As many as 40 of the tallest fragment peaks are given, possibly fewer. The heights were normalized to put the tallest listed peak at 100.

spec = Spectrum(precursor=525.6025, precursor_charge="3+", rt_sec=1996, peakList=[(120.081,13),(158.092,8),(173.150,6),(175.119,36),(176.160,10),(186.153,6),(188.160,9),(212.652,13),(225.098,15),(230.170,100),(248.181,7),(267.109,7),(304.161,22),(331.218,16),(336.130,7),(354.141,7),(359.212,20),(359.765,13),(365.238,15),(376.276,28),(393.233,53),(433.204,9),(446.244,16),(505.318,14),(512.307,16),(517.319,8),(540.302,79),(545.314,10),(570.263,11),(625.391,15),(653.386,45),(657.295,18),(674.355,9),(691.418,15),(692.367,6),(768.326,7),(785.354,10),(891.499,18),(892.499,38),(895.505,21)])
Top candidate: [TMT6plex]-YFLHQSHEER
Reliability: 99%
Could also be: nothing close
Chemical formula: C68[13C]4H104N19[15N]O20
Precursor mass error: +1.0 ppm
Share of listed intensity explained: 64%
Source protein: Ferritin heavy chain (Fth1, P09528)
Residues: 55-64
Measured neutral mass: 1573.786 Da
Peak assignments: [(175.119, "y1"), (304.161, "y2"), (433.204, "y3"), (570.263, "y4"), (657.295, "y5"), (785.354, "y6"), (393.233, "b1"), (540.302, "b2"), (653.386, "b3"), (158.092, "y1-NH3"), (768.326, "y6-NH3"), (365.238, "a1"), (512.307, "a2"), (625.391, "a3"), (225.098, "int. SH"), (267.109, "int. HE"), (336.130, "int. SHE-H2O"), (354.141, "int. SHE"), (120.081, "immonium F"), (230.170, "cleaved tag")]

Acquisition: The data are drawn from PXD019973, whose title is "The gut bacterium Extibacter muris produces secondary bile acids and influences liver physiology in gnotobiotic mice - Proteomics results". Taxonomy: Mus musculus. Protease for the digest: trypsin. Instrument used: Q Exactive HF.